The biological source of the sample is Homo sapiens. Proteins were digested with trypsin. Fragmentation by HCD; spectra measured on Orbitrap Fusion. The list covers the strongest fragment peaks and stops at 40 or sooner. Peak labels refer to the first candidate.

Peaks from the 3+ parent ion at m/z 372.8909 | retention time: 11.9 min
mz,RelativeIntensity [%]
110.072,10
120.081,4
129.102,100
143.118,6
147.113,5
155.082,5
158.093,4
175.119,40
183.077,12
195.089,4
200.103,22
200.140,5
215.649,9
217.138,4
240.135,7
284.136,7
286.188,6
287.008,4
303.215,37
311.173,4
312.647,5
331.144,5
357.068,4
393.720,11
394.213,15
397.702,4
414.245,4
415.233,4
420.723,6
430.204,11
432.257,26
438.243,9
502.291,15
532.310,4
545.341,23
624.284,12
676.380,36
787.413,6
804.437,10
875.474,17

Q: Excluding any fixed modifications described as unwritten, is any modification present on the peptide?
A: No, none.

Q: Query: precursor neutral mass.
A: Subtract 1.00728 from the m/z and multiply the result by 3: 1115.651 Da.

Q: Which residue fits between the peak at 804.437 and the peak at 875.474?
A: The gap comes to 71.037. The residue that fits is alanine (A), residue mass 71.037.

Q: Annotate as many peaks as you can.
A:
175.119	y1
303.215	y2
432.257	y3
545.341	y4
676.380	y5
804.437	y6
875.474	y7
438.243	y7++
502.291	y8++
158.093	y1-NH3
286.188	y2-NH3
414.245	y3-H2O
415.233	y3-NH3
787.413	y6-NH3
393.720	y6-H2O++
394.213	y6-NH3++
200.103	internal AQ
200.140	internal KA
331.144	internal AQM

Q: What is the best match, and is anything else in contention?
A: LKAQMIEKR (0.99)

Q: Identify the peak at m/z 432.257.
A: For m/z 432.257, the assignment is y3: the last 3 residues (EKR), charge 1+.

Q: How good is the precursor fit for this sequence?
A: Compared with the calculated m/z (372.8901), the error amounts to +2.1 ppm.